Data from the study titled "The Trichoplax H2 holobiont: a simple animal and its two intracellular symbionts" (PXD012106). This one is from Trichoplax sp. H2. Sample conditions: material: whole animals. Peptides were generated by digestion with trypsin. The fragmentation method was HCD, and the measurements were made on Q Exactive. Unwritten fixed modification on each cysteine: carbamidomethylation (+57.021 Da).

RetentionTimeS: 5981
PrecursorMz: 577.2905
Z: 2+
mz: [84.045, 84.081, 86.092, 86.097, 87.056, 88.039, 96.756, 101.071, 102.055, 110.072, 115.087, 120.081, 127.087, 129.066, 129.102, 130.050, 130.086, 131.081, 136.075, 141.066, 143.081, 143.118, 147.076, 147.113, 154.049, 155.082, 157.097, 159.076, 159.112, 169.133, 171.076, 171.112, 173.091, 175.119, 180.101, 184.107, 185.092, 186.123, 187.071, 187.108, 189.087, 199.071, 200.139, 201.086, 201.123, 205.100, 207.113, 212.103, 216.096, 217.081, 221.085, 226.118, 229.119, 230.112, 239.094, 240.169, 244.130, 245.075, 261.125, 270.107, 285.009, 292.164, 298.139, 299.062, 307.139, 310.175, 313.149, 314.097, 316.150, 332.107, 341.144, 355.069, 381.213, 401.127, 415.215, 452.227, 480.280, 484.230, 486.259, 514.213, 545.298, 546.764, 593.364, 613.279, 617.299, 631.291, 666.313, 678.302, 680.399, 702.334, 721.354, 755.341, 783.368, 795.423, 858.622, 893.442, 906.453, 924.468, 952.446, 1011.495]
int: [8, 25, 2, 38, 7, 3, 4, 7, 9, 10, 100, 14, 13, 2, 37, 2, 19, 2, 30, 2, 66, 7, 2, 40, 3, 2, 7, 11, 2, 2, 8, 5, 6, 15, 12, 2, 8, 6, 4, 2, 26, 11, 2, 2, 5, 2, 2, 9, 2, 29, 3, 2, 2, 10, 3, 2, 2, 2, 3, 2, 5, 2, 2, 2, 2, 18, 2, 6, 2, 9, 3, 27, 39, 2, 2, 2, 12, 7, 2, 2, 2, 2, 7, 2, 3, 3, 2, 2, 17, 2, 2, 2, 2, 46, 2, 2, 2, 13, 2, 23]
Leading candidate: AASEDSLVAYK
Posterior probability: 0.99
Mods: none
Theoretical neutral mass: 1152.5663 Da
Explained intensity: 73%
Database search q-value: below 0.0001
Measured neutral mass: 1152.566 Da
Labelled peaks: 115.087 a2; 143.081 b2; 795.423 y7; 147.113 y1; 381.213 y3; 86.097 L/I immonium; 129.102 y1-H2O; 136.075 Y immonium; 217.081 int SE; 189.087 int SE-CO; 84.081 K-NH3 immonium; 1011.495 y9; 130.086 y1-NH3; 310.175 y2; 680.399 y6; 924.468 y8; 480.280 y4; 199.071 int SE-H2O; 159.076 int AS; 230.112 b3; 332.107 int SED; 212.103 b3-H2O; 102.055 E immonium; 84.045 E-H2O immonium; 143.118 int VA-CO; 593.364 y5; 314.097 int SED-H2O; 171.112 int VA; 201.123 int SL; 88.039 D immonium; 341.144 b4-H2O; 906.453 y8-H2O; 131.081 int AS-CO; 415.215 int DSLV; 141.066 int AS-H2O; 292.164 y2-H2O; 298.139 int DSL-H2O; 245.075 int ED; 316.150 int DSL